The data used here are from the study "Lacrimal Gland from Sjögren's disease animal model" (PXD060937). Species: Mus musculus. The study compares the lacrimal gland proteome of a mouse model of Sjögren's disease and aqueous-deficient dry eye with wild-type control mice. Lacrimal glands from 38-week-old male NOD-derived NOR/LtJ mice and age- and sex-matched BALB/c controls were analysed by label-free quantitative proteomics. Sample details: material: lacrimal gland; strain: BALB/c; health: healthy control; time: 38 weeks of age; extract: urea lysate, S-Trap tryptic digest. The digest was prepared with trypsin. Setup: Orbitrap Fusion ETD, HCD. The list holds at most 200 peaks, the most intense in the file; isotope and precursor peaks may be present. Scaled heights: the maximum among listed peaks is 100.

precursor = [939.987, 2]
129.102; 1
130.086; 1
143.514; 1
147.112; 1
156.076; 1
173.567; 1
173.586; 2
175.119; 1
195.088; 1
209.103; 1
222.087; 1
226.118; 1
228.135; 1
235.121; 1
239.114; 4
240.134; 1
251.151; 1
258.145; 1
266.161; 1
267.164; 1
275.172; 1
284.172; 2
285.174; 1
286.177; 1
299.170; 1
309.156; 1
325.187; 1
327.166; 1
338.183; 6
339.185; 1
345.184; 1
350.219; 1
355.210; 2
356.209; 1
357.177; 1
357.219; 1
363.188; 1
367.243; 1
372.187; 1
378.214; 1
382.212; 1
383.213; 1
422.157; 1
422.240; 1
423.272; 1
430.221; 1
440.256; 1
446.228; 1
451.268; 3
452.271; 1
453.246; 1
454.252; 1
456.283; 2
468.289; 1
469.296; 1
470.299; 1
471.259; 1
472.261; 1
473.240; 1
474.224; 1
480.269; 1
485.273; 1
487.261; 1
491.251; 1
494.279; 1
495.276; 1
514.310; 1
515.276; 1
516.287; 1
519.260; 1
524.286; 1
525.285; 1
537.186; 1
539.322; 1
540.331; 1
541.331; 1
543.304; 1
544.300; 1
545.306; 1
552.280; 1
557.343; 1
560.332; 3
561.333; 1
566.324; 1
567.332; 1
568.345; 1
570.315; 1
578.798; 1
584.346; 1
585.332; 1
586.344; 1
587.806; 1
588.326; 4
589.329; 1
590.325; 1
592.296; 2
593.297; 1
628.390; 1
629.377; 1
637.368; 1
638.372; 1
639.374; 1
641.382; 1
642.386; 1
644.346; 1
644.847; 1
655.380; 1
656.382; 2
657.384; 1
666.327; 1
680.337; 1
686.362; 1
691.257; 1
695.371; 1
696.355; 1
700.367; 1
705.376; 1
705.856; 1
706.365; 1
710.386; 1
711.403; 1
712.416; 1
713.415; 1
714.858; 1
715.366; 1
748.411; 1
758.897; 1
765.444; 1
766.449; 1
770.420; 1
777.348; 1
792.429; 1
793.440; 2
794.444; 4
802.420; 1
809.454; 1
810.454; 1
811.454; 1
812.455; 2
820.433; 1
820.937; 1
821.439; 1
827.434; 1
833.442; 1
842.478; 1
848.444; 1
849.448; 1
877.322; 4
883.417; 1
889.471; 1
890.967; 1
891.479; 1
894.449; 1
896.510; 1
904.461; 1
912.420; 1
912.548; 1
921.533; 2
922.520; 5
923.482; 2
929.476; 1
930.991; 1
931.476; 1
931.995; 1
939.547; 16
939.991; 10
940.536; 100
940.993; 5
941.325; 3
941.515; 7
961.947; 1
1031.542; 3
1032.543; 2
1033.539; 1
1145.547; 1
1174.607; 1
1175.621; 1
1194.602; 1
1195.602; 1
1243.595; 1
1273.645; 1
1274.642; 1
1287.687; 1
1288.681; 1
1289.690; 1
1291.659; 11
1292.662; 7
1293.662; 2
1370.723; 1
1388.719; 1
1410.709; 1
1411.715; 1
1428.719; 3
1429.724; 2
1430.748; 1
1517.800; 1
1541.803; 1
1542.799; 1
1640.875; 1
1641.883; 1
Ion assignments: 1291.659 is y(11); 939.991 is precursor²⁺; 1292.662 is y(11) isotope; 338.183 is b(3); 588.326 is b(5); 239.114 is b(2); 451.268 is b(4); 1031.542 is y(9); 560.332 is a(5); 1428.719 is y(12); 1293.662 is y(11) 2nd isotope; 1429.724 is y(12) isotope; 592.296 is y(5); 1032.543 is y(9) isotope; 848.444 is b(7); 1541.803 is y(13); 363.188 is y(3); 589.329 is b(5) isotope; 129.102 is y(1)-H2O; 1542.799 is y(13) isotope; 258.145 is y(2)-H2O; 1410.709 is y(12)-H2O; 339.185 is b(3) isotope; 931.476 is precursor-NH3²⁺; 1194.602 is y(10); 1287.687 is b(11); 561.333 is a(5) isotope; 491.251 is y(4); 452.271 is b(4) isotope; 587.806 is b(10)²⁺; 1174.607 is b(10); 1195.602 is y(10) isotope; 1273.645 is y(11)-H2O; 700.367 is int PYPTQI; 849.448 is b(7) isotope; 1274.642 is y(11)-H2O isotope; 821.439 is y(14)²⁺ isotope; 147.112 is y(1); 1411.715 is y(12)-H2O isotope; 570.315 is b(5)-H2O; 474.224 is y(4)-NH3; 1288.681 is b(11) isotope; 471.259 is int QITQ; 1370.723 is b(12)-H2O; 423.272 is a(4); 350.219 is int HVL; 705.376 is y(6); 593.297 is y(5) isotope; 714.858 is y(12)²⁺; 833.442 is y(7); 820.937 is y(14)²⁺; 644.346 is b(11)²⁺; 1641.883 is y(14) isotope; 686.362 is b(12)-NH3²⁺; 930.991 is precursor-H2O²⁺; 327.166 is int PTQ; 1388.719 is b(12); 578.798 is b(10)-H2O²⁺; 802.420 is b(14)²⁺; 889.471 is y(15)²⁺; 705.856 is y(12)-H2O²⁺; 309.156 is int PTQ-H2O; 1033.539 is y(9) 2nd isotope; 758.897 is b(13)²⁺; 473.240 is y(4)-H2O; 130.086 is y(1)-NH3; 644.847 is b(11)²⁺ isotope; 1289.690 is b(11) 2nd isotope; 1640.875 is y(14)
Possible peptides:
* THVLHPYPTQITQSEK (0.99)
Modifications: none
Formula: C84H131N23O26
Monoisotopic mass: 1877.9636 Da
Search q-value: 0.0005
Protein match: Dolichyl-diphosphooligosaccharide--protein glycosyltransferase subunit 1 (Rpn1, Q91YQ5)
Position in protein: 137-152
Species: Mus musculus
Measured neutral mass: 1877.959 Da
Order taken from the database: P8-T9